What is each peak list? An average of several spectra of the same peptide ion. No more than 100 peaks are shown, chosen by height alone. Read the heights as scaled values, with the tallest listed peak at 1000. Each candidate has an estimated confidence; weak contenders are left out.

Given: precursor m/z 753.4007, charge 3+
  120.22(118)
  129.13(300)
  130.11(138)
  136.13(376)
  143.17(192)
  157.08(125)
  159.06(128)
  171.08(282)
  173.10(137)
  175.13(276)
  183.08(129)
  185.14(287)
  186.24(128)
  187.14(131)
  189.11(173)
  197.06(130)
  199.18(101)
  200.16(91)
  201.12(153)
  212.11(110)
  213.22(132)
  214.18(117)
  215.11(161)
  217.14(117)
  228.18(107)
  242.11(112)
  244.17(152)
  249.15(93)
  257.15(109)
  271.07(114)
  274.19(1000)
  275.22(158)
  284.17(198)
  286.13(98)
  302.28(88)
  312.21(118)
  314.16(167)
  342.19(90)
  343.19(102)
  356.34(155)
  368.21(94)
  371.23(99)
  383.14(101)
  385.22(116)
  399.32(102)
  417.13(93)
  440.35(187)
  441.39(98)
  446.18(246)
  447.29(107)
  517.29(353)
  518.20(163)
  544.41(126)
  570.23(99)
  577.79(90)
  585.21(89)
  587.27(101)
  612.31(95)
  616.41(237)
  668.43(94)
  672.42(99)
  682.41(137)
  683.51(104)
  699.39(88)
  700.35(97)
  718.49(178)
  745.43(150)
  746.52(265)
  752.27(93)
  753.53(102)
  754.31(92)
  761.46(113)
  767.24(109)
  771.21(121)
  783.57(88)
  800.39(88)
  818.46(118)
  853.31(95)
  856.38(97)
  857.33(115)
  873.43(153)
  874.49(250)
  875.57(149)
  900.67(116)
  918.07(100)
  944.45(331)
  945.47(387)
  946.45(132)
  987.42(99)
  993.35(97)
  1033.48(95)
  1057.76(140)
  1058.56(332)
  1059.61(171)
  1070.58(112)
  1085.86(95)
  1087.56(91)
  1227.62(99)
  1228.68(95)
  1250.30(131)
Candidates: {"STLTDSLVAAAGIIAQ(+0.98)EVAGDVR": "99%"}
Molecular formula: C96H164N26O36
Monoisotopic mass: 2257.1802 Da
Matched intensity: 36%
Order not fixed by the main ion series: S1-T2, T4-L7, V8-G12, G20-D21
Ions assigned: 157.08 = y1-H2O, 171.08 = b2-H2O, 175.13 = y1, 189.11 = b2, 257.15 = y2-NH3, 274.19 = y2, 284.17 = b3-H2O, 302.28 = b3, 371.23 = y3-H2O, 385.22 = b4-H2O, 446.18 = y4, 517.29 = y5, 544.41 = b12(2+), 587.27 = b6-H2O, 616.41 = y6, 700.35 = b7-H2O, 745.43 = y7, 771.21 = y16(2+), 856.38 = y8-H2O, 874.49 = y8, 875.57 = y8 iso1, 945.47 = y9, 946.45 = y9 iso1, 1058.56 = y10, 1059.61 = y10 iso1, 1087.56 = b12

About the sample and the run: The sample was taken from Zea mays. The fragments were produced by HCD. Fragments were measured at unit resolution, so match them within 0.5 m/z.